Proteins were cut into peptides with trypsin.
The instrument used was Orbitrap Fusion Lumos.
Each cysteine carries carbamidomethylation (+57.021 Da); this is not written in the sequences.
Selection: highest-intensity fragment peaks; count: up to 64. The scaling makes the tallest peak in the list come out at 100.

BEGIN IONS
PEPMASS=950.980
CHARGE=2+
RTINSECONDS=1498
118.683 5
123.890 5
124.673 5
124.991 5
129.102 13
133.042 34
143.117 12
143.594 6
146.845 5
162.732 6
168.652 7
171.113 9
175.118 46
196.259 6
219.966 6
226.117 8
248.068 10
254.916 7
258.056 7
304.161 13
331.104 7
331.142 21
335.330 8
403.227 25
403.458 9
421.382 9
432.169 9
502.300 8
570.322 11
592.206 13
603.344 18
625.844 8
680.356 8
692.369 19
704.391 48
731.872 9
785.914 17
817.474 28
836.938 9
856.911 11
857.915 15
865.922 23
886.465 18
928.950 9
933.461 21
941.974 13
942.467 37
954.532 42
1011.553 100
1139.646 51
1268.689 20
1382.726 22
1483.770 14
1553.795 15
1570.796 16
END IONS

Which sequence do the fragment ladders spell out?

The precursor m/z of 950.980 at charge 2+ translates to a neutral mass of 1899.945 Da.

The y ions, taken from the C-terminus, build up from water plus a proton (19.018):
y1 175.118: +156.100 = R
y2 304.161: +129.043 = E
y3 403.227: +99.066 = V
y4 502.300: +99.073 = V
y5 603.344: +101.044 = T
y6 704.391: +101.047 = T
y7 817.474: +113.083 = L/I
y8 954.532: +137.058 = H
y9 1011.553: +57.021 = G
y10 1139.646: +128.093 = K
y11 1268.689: +129.043 = E
y12 1382.726: +114.037 = N
y13 1483.770: +101.044 = T
y14 1570.796: +87.026 = S
How far from the last y ion to MH+? 330.16 = a gap, not read here

b series (read from the N-terminus; start 1.007, a proton):
b2 171.113: +170.106 = a gap, perhaps A + V, or G + L/I
b3 331.142: +160.029 = C(+57.02)

Result: <170.106>CSTNEKGHLTTVVER, incomplete where a mass is shown. Mass does not tell L from I, so L stands for either.

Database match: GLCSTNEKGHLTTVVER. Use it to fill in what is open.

GL weighs 170.106, for the gap of 170.106.
Its calculated mass is 1899.947 Da, and the precursor gives 1899.945.

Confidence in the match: 0.99
Ion assignments: {"175.118": "y1", "304.161": "y2", "403.227": "y3", "502.300": "y4", "603.344": "y5", "704.391": "y6", "817.474": "y7", "954.532": "y8", "1011.553": "y9", "1139.646": "y10", "570.322": "y10^2+", "1268.689": "y11", "1382.726": "y12", "1483.770": "y13", "1570.796": "y14", "785.914": "y14^2+", "865.922": "y15^2+", "171.113": "b2", "331.142": "b3", "625.844": "y11-H2O^2+", "1553.795": "y14-NH3", "856.911": "y15-H2O^2+", "143.117": "a2", "941.974": "prec-H2O^2+", "942.467": "prec-NH3^2+", "248.068": "int(CS)", "432.169": "int(STNE)", "133.042": "imm. C(cam)"}